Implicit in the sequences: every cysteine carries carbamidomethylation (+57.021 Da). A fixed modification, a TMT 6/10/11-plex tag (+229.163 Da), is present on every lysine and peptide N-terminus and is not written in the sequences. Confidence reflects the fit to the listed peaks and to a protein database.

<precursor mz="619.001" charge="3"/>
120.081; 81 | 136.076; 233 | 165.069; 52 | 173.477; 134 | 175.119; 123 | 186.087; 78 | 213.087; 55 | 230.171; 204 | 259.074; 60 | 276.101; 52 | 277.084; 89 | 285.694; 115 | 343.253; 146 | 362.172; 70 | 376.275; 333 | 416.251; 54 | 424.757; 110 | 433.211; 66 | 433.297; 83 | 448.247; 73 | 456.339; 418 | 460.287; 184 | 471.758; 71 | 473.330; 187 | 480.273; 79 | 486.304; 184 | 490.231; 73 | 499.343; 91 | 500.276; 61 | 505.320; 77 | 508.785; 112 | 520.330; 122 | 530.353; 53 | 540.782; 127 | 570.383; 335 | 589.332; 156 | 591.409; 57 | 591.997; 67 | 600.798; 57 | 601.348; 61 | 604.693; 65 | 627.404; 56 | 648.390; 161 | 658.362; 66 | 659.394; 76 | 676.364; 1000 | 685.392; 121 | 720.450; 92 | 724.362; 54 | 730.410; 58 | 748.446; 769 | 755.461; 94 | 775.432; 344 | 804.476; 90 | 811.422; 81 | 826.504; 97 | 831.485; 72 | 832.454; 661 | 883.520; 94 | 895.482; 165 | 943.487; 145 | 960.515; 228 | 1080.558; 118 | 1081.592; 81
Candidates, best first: {"ILYEM[+15.9949]QGVSETIAR": "99%"}
PTMs: oxidation on M5
Calculated monoisotopic mass: 1853.9760 Da
Protein's organism: Chlamydomonas reinhardtii
Observed mass: 1853.981 Da
Order not fixed by the main ion series: Y3-E4, T11-A13
Labelled peaks:
mz,ion
175.119,y1
460.287,y4
589.332,y5
676.364,y6
775.432,y7
832.454,y8
960.515,y9
343.253,b1
456.339,b2
748.446,b4
895.482,b5
1080.558,b7
943.487,y9-NH3
471.758,y9-H2O²⁺
831.485,b5-CH4SO
591.409,a3
720.450,a4
186.087,int(QG)
259.074,int(EM[+15.9949]-H2O)
276.101,int(M[+15.9949]Q)
277.084,int(EM[+15.9949])
136.076,Y immonium
230.171,whole tag

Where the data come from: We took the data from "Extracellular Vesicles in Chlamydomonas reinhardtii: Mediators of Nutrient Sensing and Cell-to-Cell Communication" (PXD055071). The sample analysed here came from Chlamydomonas reinhardtii. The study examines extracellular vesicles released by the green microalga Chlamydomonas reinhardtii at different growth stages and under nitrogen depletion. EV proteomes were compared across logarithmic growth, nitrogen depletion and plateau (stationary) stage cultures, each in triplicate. Recorded for this sample: material: extracellular vesicles from culture medium. Protease: trypsin. Tandem mass spectra were obtained on Orbitrap Fusion by means of HCD fragmentation.